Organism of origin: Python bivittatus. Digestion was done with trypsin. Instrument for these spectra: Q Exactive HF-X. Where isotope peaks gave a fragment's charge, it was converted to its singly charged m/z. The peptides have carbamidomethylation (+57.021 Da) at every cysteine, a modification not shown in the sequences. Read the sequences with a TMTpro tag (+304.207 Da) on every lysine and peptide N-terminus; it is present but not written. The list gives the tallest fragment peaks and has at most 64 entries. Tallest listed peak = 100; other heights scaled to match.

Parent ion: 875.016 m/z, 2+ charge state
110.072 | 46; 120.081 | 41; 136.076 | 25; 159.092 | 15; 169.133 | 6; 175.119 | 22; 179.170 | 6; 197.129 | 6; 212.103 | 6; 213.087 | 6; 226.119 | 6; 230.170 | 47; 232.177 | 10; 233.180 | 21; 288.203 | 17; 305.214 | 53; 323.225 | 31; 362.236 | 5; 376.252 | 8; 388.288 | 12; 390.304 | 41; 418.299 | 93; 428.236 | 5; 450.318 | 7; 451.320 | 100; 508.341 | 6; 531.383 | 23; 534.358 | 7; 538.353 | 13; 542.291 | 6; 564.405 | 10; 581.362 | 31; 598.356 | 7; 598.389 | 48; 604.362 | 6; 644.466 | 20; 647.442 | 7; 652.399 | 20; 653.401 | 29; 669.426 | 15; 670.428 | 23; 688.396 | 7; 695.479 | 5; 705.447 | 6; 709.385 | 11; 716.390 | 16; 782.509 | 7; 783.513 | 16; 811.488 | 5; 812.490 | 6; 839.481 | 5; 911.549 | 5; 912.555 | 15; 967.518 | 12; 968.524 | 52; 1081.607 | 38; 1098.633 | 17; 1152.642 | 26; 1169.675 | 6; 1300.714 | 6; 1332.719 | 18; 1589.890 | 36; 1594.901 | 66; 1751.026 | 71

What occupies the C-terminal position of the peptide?
Lysine, K.

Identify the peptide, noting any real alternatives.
{"LYAWELAFK": 0.99}

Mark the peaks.
mz,ion
451.320,y1 +K
598.389,y2 +F
669.426,y3 +A
782.509,y4 +L
911.549,y5 +E
418.299,b1 +L
581.362,b2 +Y
652.399,b3 +A
967.518,b5 +WE
390.304,a1
120.081,immonium F
136.076,immonium Y
159.092,immonium W
305.214,intact tag

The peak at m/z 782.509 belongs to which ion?
At m/z 782.509: y4, corresponding to the last 4 residues (LAFK), charge 1+.

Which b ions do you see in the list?
b1, b2, b3 and b5.